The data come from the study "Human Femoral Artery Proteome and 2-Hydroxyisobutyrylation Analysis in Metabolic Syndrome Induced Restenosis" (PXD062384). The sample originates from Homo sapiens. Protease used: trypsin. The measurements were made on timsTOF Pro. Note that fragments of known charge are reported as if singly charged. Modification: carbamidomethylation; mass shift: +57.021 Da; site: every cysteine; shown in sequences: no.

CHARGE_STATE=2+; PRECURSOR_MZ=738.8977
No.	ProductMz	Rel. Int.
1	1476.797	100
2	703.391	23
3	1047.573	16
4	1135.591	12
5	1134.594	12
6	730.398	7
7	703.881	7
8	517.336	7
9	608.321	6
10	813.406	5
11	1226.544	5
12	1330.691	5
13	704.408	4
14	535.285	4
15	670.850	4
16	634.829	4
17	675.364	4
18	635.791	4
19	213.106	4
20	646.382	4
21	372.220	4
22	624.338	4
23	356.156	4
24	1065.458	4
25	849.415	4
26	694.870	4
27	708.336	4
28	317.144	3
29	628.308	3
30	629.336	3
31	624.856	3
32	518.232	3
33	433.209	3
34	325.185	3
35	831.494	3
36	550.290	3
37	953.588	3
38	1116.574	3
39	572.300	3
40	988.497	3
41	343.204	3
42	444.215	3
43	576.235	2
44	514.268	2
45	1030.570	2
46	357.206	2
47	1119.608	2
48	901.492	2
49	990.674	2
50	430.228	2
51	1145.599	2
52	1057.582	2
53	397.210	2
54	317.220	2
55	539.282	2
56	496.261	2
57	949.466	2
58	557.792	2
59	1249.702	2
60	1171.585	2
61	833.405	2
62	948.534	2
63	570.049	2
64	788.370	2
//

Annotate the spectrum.
317.220 is y3 +GIK | 517.336 is y5 +SL | 646.382 is y6 +E | 703.391 is y7 +G | 831.494 is y8 +K | 1047.573 is y10 +TD | 1134.594 is y11 +S | 624.338 is y12²⁺ +L | 343.204 is b4 | 430.228 is b5 +S | 1330.691 is b14 | 1116.574 is y11-H2O | 694.870 is y14-NH3²⁺ | 325.185 is b4-H2O | 813.406 is b9-H2O | 730.398 is parent-NH3²⁺ | 1476.797 is parent | 1135.591 is y11+i

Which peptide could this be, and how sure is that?
AGTLSTDKGESLGIK (99%)